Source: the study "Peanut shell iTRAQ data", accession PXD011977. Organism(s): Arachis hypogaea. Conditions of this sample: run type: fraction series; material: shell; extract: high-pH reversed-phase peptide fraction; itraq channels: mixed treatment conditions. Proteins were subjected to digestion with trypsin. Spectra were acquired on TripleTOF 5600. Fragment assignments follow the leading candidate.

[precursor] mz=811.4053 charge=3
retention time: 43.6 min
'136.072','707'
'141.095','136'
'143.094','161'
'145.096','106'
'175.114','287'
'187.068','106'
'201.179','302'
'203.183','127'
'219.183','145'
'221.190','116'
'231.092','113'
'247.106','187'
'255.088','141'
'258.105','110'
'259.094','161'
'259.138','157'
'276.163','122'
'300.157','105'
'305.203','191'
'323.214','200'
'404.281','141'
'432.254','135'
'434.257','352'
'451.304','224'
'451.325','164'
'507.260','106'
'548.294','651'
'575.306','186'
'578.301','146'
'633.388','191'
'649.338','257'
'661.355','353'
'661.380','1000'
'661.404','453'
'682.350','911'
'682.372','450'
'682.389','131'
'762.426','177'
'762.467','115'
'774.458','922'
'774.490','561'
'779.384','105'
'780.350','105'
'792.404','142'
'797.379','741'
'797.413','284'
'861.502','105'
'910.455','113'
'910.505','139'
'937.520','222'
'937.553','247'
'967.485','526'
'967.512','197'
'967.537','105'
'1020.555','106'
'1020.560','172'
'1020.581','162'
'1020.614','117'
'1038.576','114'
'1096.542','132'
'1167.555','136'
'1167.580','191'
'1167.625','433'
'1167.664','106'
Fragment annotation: 276.16 [y2 +TR], 432.25 [y4 +GV], 682.35 [y6 +SY], 434.26 [b1 +(+304.21)-E], 548.29 [b2 +N], 661.38 [b3 +L], 774.46 [b4 +L], 937.52 [b5 +Y], 1038.58 [b6 +T], 1167.63 [b7 +E], 259.14 [y2-17], 578.30 [y5-17], 1020.56 [b6-18], 633.39 [a3], 258.11 [internal-AEG]
Peptide: (+304.21)-ENLLYTEVAEGINSYGVTR (0.99)
Formula: C100[13C]7H170N27[15N]O36
Theoretical neutral mass: 2431.2538 Da
Share of listed intensity explained: 35%
Backbone bonds with an ion: 10 of 18
Precursor neutral mass: 2431.194 Da
Order taken from the database: V8-N13, S14-Y15, G16-V17, T18-R19